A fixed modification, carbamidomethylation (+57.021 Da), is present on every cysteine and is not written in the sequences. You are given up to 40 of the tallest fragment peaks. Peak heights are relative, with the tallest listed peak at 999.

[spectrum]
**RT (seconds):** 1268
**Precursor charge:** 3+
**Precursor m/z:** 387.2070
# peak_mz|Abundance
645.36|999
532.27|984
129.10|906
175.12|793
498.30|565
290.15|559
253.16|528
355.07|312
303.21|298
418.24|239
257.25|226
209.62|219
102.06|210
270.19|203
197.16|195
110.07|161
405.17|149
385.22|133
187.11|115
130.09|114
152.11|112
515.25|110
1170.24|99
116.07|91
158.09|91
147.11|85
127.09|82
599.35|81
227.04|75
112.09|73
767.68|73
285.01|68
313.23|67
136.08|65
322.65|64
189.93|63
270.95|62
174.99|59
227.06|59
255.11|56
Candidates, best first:
1. IRIDEDDRK (very high, 99%)
Error: -0.1 ppm
Intensity explained: 42%
Measured neutral mass: 1158.599 Da
Annotated peaks: 102.06 [Imm-E] | 112.09 [Imm-R-NH3] | 127.09 [b2-NH3^2+] | 129.10 [y1-H2O] | 130.09 [y1-NH3] | 147.11 [y1] | 152.11 [y2^2+] | 209.62 [y3^2+] | 253.16 [b2-NH3] | 270.19 [b2] | 303.21 [y2] | 322.65 [y5-H2O^2+] | 385.22 [int(RID)] | 418.24 [y3] | 498.30 [b4] | 515.25 [y4-H2O]

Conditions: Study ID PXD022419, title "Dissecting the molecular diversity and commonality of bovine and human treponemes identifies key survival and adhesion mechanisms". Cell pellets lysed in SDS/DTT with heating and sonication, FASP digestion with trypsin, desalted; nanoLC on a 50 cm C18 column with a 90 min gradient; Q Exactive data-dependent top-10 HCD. Recorded for this sample: material: cell pellet. Cleavage enzyme: trypsin. Instrument for these spectra: Q Exactive.